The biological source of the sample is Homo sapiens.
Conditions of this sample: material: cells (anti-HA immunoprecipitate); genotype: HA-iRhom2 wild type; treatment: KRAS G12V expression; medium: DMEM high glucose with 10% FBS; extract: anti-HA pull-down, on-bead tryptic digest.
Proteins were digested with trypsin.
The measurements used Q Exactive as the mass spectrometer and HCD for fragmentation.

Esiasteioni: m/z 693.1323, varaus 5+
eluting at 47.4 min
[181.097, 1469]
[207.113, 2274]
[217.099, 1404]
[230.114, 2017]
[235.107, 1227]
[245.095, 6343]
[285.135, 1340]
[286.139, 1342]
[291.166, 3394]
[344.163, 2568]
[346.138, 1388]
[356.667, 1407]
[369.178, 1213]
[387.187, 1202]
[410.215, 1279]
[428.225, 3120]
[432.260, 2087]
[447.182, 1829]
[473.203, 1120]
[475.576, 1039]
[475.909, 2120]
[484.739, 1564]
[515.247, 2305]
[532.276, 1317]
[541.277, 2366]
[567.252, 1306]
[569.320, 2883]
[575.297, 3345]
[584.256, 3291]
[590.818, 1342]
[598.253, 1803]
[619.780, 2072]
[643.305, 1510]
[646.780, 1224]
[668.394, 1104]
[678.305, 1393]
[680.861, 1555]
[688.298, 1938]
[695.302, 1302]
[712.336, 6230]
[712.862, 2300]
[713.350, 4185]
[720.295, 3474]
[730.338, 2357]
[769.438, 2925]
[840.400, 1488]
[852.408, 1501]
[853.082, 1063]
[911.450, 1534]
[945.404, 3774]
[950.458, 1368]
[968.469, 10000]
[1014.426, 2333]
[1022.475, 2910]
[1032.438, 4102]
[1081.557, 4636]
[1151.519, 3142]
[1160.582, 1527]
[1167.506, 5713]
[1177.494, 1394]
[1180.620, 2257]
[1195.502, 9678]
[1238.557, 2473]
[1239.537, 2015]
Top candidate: LGDTQQSIPGNEERFDSYPM[Oxidation]VLGAQHFHSGK
Conf.: 0.90
Modifications: oxidation on M20
Formula: C150H225N43O50S
Theoretical neutral mass: 3460.6106 Da
Share of listed intensity explained: 35%
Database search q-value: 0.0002
Species: Homo sapiens
Residues the ladder does not order: L1-D3, I8-Y18, P19-M20, A24-H26, S29-K31
Labelled peaks: y3 = 291.166, y4 = 428.225, y5 = 575.297, y8 = 911.450, y9 = 968.469, y9 2+ = 484.739, y10 = 1081.557, y10 2+ = 541.277, y11 = 1180.620, y11 2+ = 590.818, y13 2+ = 712.862, y13 3+ = 475.576, b3 = 286.139, b4 = 387.187, b5 = 515.247, b6 = 643.305, b7 = 730.338, y4-H2O = 410.215, y9-H2O = 950.458, y10-H2O 2+ = 532.276, y13-CH4SO 2+ = 680.861, b4-H2O = 369.178, int(PM[Oxidation]V) = 344.163, int(DTQQ) = 473.203